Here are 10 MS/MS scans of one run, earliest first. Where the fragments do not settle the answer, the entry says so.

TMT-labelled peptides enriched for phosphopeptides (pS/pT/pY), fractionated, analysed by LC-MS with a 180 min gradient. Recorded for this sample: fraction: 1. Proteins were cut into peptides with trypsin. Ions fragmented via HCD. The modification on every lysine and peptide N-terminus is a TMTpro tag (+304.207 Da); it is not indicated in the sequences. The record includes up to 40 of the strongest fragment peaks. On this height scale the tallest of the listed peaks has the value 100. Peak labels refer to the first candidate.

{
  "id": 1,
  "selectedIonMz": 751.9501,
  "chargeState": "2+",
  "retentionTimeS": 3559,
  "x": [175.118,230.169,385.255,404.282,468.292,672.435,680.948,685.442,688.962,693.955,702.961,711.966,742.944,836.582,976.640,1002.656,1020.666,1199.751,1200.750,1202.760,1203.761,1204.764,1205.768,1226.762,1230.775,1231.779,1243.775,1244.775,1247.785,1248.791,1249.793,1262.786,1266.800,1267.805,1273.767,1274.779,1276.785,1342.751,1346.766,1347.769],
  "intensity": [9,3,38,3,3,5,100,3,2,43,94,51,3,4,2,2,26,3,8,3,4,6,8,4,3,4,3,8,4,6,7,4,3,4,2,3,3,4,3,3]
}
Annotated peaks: y1 175.118, y3 385.255, b1 404.282, y4-H3PO4 468.292, prec-H3PO4++ 702.961, prec-H2O++ 742.944, b2 836.582, b4-H3PO4 1020.666
Candidate peptides:
* VKTT[+79.9663]PLR | 0.95
Modified residues: phosphorylation on T4; Formula: C52[13C]14H118N13[15N]4O19P; Precursor mass error: -1.5 ppm; Matched intensity: 36%; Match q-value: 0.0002

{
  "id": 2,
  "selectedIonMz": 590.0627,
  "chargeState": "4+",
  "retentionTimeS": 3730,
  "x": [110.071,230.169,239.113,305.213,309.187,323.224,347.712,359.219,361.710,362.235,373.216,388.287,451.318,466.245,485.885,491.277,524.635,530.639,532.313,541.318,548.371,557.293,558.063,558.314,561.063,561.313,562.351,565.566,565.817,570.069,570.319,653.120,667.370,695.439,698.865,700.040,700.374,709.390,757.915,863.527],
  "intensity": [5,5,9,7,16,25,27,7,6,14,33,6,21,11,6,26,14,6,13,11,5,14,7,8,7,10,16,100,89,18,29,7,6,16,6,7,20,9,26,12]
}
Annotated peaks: whole tag 305.213, b3-H3PO4++ 309.187, b4-H3PO4++ 373.216, y1 451.318, prec-H3PO4++++ 565.566, prec-H3PO4++++ iso1 565.817, y3 695.439, b10-H3PO4++ 698.865, y10++ 709.390, y11++ 757.915, y5 863.527
Candidate peptides:
* RSS[+79.9663]QPPADRDPAPFK | 0.55
* RS[+79.9663]SQPPADRDPAPFK | 0.35
The peaks do not settle the modification site.

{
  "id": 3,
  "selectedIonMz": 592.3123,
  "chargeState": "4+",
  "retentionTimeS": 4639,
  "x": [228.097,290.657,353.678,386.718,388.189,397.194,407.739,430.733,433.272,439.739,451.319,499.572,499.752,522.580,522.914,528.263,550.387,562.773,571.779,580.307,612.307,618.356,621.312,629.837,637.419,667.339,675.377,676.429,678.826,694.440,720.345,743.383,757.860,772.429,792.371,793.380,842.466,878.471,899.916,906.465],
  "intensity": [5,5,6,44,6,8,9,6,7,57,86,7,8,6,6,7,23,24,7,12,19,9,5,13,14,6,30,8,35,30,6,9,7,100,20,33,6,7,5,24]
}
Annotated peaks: y1 451.319, b6++ 499.752, b7++ 528.263, y2 550.387, b8-H2O++ 562.773, b8++ 571.779, b9-H2O++ 612.307, b9++ 621.312, b10-H3PO4++ 629.837, y3 637.419, y4-H2O 676.429, b10++ 678.826, y4 694.440, b11-H2O++ 720.345, b12++ 757.860, b13-H2O++ 792.371, b16-H2O++ 899.916
Candidate peptides:
* RAS[+79.9663]DLAGSVDTGSAGSVK | 0.70
* RASDLAGS[+79.9663]VDTGSAGSVK | 0.10
The peaks do not settle the modification site.

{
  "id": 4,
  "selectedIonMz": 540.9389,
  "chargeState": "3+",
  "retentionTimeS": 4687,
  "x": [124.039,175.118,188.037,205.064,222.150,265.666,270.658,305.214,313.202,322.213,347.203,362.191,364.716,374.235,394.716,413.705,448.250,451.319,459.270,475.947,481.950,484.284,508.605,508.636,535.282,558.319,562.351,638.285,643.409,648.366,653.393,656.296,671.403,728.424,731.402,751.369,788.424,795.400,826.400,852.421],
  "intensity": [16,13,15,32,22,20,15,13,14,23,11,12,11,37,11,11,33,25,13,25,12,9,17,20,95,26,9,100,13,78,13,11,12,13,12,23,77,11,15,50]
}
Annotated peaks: y1 175.118, internal GM[+15.9949] 205.064, whole tag 305.214, y3 347.203, y4 448.250, y5 535.282, b3-H3PO4 558.319, b3-H2O 638.285, y6 648.366, b3 656.296, b4-H3PO4 671.403, b5-H3PO4 728.424, y7-CH4SO 731.402, b4-H2O 751.369, y8-CH4SO 788.424, y7 795.400, b5 826.400, y8 852.421
Candidate peptides:
* S[+79.9663]PSIGM[+15.9949]LSTATR | 0.85
* S[+79.9663]PSLGM[+15.9949]LSTATR | 0.10
The sequence fits with Ile and with Leu.
Modified residues: phosphorylation on S1 and oxidation on M6; Formula: C58[13C]7H115N16[15N]2O25PS; Precursor mass error: +2.1 ppm; Matched intensity: 63%; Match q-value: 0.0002

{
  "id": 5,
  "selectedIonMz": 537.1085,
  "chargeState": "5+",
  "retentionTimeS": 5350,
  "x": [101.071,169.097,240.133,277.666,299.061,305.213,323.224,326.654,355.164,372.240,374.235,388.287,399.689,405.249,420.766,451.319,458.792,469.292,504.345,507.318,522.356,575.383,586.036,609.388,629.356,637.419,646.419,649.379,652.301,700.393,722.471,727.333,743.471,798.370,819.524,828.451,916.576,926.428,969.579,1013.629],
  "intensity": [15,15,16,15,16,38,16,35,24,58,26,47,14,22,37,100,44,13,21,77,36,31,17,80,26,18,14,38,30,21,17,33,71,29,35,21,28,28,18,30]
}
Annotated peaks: imm(Q) 101.071, internal PA 169.097, internal PAA 240.133, whole tag 305.213, internal PPPL 405.249, y1 451.319, y6++ 458.792, y2-H2O 504.345, y7++ 507.318, y2 522.356, internal AAK 575.383, y12+++ 586.036, y3 609.388, b4-H3PO4 629.356, internal AAAK 646.419, b3-H2O 652.301, b5-H3PO4 700.393, y4 722.471, b4 727.333, internal PAAAK 743.471, b5 798.370, y5 819.524, b6-H3PO4 828.451, y6 916.576, b6 926.428, y14-NH3++ 969.579, y7 1013.629
Candidate peptides:
* S[+79.9663]PTGAQPAAAKPPPLSAK | 0.98
Modified residues: phosphorylation on S1; Formula: C99[13C]21H201N24[15N]6O35P; Precursor mass error: -2.7 ppm; Matched intensity: 72%; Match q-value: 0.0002

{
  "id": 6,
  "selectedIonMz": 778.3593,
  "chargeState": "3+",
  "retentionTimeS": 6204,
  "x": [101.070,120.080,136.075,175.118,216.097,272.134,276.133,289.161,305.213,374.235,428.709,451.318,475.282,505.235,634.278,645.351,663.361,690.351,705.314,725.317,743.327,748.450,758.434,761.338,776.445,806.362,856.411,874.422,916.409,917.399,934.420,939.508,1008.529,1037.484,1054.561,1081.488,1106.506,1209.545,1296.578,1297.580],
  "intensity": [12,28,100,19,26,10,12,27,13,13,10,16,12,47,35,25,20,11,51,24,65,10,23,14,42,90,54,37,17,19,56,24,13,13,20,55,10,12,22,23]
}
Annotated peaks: imm(Q) 101.070, imm(F) 120.080, imm(Y) 136.075, y1 175.118, internal SQ 216.097, y2-NH3 272.134, internal QF 276.133, y2 289.161, whole tag 305.213, b2-H3PO4 475.282, y4 505.235, y5 634.278, b4-H3PO4 663.361, y6 705.314, b4-H2O 743.327, b4 761.338, b5-H3PO4 776.445, y7 806.362, b5-H2O 856.411, b5 874.422, y8-H2O 916.409, y8-NH3 917.399, y8 934.420, b6-H3PO4 939.508, b6 1037.484, y9 1081.488, b7-H2O 1106.506, y10 1209.545, y11 1296.578, y11 iso1 1297.580
Candidate peptides:
* S[+79.9663]TSTLYSQFQTAESENR | 0.75
* ST[+79.9663]STLYSQFQTAESENR | 0.20
* STS[+79.9663]TLYSQFQTAESENR | 0.05
The peaks do not settle the modification site.

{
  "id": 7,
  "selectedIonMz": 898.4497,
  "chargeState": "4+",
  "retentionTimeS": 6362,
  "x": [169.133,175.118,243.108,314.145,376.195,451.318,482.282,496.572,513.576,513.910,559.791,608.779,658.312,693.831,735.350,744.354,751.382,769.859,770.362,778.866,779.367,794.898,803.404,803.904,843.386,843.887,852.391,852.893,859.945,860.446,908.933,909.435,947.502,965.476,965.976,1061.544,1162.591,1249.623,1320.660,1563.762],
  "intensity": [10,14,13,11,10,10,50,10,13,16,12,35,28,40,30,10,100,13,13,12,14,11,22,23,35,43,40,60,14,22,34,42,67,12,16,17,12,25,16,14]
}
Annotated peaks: y1 175.118, internal NQ 243.108, internal NQA 314.145, y7++ 376.195, y4 482.282, b8-H3PO4++ 559.791, b8++ 608.779, b9++ 658.312, b10++ 693.831, b11-H2O++ 735.350, b11++ 744.354, y7 751.382, b12-H2O++ 778.866, b12-H2O++ iso1 779.367, b13-H3PO4++ 803.404, b13-H3PO4++ iso1 803.904, b13-H2O++ 843.386, b13-H2O++ iso1 843.887, b13++ 852.391, b13++ iso1 852.893, b14-H3PO4++ 859.945, b14-H3PO4++ iso1 860.446, b14++ 908.933, b14++ iso1 909.435, y9 947.502, b15++ 965.476, b15++ iso1 965.976, y10 1061.544, y11 1162.591, y12 1249.623, y13 1320.660
Candidate peptides:
* RTS[+79.9663]AETADVATSELLVNQASTNPVPGDGLHR | 0.40
* RTSAET[+79.9663]ADVATSELLVNQASTNPVPGDGLHR | 0.35
* RT[+79.9663]SAETADVATSELLVNQASTNPVPGDGLHR | 0.15
The peaks do not settle the modification site.

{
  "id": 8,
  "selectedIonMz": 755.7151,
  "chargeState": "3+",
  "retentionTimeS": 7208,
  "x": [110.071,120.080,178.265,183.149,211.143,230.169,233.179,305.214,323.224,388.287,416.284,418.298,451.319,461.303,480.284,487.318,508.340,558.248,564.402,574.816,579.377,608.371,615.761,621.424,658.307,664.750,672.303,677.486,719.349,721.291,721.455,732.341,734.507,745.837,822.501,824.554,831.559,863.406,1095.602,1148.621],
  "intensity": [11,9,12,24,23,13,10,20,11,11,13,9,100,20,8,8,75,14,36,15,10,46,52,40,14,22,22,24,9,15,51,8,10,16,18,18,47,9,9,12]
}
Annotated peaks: imm(H) 110.071, imm(F) 120.080, whole tag 305.214, y1 451.319, b8-H3PO4++ 558.248, y2 564.402, b9-H3PO4++ 615.761, b9++ 664.750, b10-H3PO4++ 672.303, y3 677.486, b4-H3PO4 719.349, b10++ 721.291, b11-H3PO4++ 745.837, y4 824.554, b6-H3PO4 863.406
Candidate peptides:
* S[+79.9663]TEDGSHDDLFLIK | 0.65
* ST[+79.9663]EDGSHDDLFLIK | 0.25
* STEDGS[+79.9663]HDDLFLIK | 0.05
The peaks do not settle the modification site.

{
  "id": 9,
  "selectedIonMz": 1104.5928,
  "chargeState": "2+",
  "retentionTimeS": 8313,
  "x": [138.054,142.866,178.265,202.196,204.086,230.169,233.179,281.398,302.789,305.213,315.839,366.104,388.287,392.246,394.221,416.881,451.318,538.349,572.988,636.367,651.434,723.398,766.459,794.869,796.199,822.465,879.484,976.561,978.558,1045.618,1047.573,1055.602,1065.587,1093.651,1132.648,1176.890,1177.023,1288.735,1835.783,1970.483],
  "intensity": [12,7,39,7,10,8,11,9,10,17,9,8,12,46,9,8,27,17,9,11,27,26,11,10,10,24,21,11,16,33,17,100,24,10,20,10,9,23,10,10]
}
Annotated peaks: whole tag 305.213, b1 392.246, y1 451.318, y2 538.349, b3 636.367, y3 651.434, b4 723.398, y4 766.459, b5 822.465, b6 879.484, b7 978.558, y7-H3PO4 1045.618, b8-H2O 1047.573, prec-H3PO4++ 1055.602, b8 1065.587, y8-H3PO4 1132.648, y10-H3PO4 1288.735
Candidate peptides:
* SPFSVGVSPS[+79.9663]LDLSK | 0.98
Modified residues: phosphorylation on S10; Formula: C84[13C]14H161N18[15N]4O32P; Precursor mass error: -1.2 ppm; Matched intensity: 65%; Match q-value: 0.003

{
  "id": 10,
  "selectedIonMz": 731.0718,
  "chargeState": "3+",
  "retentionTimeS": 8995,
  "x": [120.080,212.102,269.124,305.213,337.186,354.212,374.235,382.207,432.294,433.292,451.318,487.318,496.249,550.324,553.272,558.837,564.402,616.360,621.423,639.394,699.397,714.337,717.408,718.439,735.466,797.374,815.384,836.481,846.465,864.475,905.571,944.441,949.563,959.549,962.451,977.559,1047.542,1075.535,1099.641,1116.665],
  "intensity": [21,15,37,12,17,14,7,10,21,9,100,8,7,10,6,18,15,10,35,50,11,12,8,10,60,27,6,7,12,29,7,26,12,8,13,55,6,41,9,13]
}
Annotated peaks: imm(F) 120.080, internal PN 212.102, internal PNG 269.124, whole tag 305.213, internal LPNG 382.207, y1 451.318, b2-H3PO4 487.318, internal PNGIN 496.249, y8-NH3++ 550.324, internal PNGING 553.272, y8++ 558.837, y2 564.402, b3-H3PO4 616.360, y3 621.423, b3 714.337, b4-H3PO4 717.408, y4-NH3 718.439, y4 735.466, b4-H2O 797.374, b4 815.384, b5-H3PO4 864.475, y6 905.571, b5-H2O 944.441, b5 962.451, b6-H3PO4 977.559, a6 1047.542, b6 1075.535, y8-NH3 1099.641, y8 1116.665
Candidate peptides:
* S[+79.9663]LETFLPNGINGIK | 0.98
Modified residues: phosphorylation on S1; Formula: C84[13C]14H162N19[15N]4O30P; Precursor mass error: -0.5 ppm; Matched intensity: 79%; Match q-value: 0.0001